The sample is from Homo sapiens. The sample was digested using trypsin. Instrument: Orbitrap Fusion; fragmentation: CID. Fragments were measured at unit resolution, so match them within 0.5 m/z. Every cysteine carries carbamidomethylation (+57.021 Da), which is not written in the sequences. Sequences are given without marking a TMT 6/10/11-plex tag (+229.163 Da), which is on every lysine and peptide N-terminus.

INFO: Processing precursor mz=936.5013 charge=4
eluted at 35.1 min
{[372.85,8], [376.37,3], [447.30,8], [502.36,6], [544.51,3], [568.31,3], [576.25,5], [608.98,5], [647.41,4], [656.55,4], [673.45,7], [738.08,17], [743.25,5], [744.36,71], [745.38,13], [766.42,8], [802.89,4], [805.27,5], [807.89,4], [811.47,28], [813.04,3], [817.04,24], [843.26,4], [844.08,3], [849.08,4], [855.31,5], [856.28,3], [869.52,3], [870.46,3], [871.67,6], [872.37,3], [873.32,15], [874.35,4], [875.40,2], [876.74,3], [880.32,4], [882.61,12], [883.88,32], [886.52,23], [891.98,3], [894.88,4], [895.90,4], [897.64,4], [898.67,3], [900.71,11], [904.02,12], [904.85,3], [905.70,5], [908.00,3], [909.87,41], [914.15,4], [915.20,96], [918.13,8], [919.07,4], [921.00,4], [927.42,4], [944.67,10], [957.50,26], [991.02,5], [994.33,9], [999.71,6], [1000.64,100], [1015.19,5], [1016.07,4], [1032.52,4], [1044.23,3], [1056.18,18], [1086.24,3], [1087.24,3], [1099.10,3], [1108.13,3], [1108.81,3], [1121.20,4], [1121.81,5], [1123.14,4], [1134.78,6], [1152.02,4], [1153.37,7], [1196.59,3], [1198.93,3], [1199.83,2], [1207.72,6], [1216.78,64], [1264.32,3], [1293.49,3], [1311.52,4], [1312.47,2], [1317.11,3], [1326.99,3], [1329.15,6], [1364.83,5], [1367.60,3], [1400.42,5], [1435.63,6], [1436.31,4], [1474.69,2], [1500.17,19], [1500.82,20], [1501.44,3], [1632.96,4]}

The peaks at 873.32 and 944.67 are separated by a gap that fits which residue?
Peak-to-peak difference 71.35; matches alanine (A), residue mass 71.04.

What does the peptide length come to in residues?
It has 28 residues.

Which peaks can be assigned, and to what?
376.37 = y_1, 447.30 = y_2, 576.25 = y_3, 647.41 = y_4, 744.36 = y_5, 873.32 = y_6, 944.67 = y_7, 1311.52 = y_11, 1056.18 = y_16++, 1264.32 = y_20++, 1474.69 = b_10, 766.42 = b_11++, 817.04 = b_12++, 1044.23 = b_14++, 811.47 = b_17+++, 1364.83 = b_20++, 957.50 = b_22+++, 1500.17 = b_23++, 1000.64 = b_23+++, 1196.59 = y_10-H2O, 738.08 = b_10++ or y_17+++, 886.52 = b_19+++ or y_21+++, 1216.78 = b_17++ or b_8, 745.38 = y_5 13C, 874.35 = y_6 13C, 1312.47 = y_11 13C

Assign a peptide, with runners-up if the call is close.
KAEGAATEEEGTPKESEPQAAAEPAEAK - 99%

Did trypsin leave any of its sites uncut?
The chain stayed uncut after K1 and K14, which makes 2.

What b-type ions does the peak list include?
b10, b11, b12, b14, b17, b20, b22 and b23.

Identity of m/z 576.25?
That peak, m/z 576.25, is y_3: the last 3 residues (EAK), charge 1+.

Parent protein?
Brain acid soluble protein 1 (BASP1, P80723), residues 25 to 52.